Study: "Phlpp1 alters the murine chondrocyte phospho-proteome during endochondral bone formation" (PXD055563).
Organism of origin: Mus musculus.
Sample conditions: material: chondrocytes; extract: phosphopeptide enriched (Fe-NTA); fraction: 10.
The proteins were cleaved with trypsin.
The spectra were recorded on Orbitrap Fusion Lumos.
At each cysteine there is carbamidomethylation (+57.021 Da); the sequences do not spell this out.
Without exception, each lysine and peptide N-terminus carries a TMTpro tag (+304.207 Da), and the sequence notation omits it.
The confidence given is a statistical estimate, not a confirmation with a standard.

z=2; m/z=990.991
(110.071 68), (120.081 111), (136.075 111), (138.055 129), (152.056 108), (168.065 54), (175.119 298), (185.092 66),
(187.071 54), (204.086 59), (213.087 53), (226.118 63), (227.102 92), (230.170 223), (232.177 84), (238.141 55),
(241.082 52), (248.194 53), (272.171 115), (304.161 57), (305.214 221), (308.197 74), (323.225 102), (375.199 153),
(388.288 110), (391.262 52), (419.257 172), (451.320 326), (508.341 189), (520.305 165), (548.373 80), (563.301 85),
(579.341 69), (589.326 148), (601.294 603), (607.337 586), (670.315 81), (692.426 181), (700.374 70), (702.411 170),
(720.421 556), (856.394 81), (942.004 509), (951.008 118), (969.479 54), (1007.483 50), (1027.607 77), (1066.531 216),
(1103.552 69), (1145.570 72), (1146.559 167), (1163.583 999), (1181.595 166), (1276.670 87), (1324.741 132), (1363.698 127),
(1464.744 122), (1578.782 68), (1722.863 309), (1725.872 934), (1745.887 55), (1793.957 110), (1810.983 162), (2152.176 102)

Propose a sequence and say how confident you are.
NTSLPPLWS[+79.9663]PEAER (near certain)

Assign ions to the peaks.
y1 at 175.119, y2 at 304.161, y3 at 375.199, y5 at 601.294, b1 at 419.257, b2 at 520.305, b3 at 607.337, b4 at 720.421, b7 at 1027.607, y6-98 at 670.315, y7-98 at 856.394, y8-98 at 969.479, y9-98 at 1066.531, y10-98 at 1163.583, y11-98 at 1276.670, y12-98 at 1363.698, y13-98 at 1464.744, b3-18 at 589.326, b4-18 at 702.411, a1 at 391.262, a3 at 579.341, a4 at 692.426, prec-98(2+) at 942.004, internal PE at 227.102, internal LPP at 308.197, cleaved tag at 305.214

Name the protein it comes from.
Nuclear pore complex protein Nup153 (Nup153, E9Q3G8), residues 202 to 215.

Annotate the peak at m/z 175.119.
m/z 175.119, ion y1, the last residue (R), charge 1+.